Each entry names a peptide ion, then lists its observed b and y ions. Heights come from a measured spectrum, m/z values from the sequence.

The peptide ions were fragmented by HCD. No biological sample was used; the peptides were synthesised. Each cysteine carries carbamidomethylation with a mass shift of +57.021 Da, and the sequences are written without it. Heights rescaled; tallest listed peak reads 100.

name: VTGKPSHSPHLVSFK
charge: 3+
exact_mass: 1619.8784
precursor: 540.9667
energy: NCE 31
mz: [147.11,201.12,258.14,294.18,354.20,365.72,381.21,386.24,397.71,414.24,446.24,457.76,480.28,514.77,526.29,569.80,571.31,593.37,618.33,620.84,664.36,682.38,707.38,710.89,730.42,737.89,761.41,794.42,827.48,914.51,1051.57,1138.60,1235.65]
i: [19,22,1,9,6,12,18,2,9,29,1,8,11,9,16,9,10,12,100,7,7,5,5,44,8,4,34,8,27,13,2,2,7]
ion: ["y1","b2","b3","y2","b7(2+)","y6(2+)","y3","b4","b8(2+)","y7(2+)","b9(2+)","y8(2+)","y4","b10(2+)","y9(2+)","y10(2+)","b11(2+)","y5","y11(2+)","b12(2+)","b13(2+)","y12(2+)","b7","y13(2+)","y6","b14(2+)","y14(2+)","b8","y7","y8","y9","y10","y11"]

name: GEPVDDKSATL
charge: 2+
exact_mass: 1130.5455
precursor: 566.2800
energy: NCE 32
mz: [132.10,187.07,233.15,284.12,473.25,519.31,634.34,749.37,848.44,899.41,945.49]
i: [6,10,9,3,100,3,6,34,13,1,12]
ion: ["y1","b2","y2","b3","y9(2+)","y5","y6","y7","y8","b9","y9"]

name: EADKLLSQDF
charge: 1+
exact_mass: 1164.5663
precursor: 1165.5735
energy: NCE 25
mz: [316.11,444.21,496.20,557.29,609.29,670.38,722.37,757.41,850.47,885.47,965.49,1000.49,1036.53]
i: [3,32,5,70,6,100,14,32,18,33,12,60,3]
ion: ["b3","b4","y4","b5","y5","b6","y6","b7","y7","b8","y8","b9","y9"]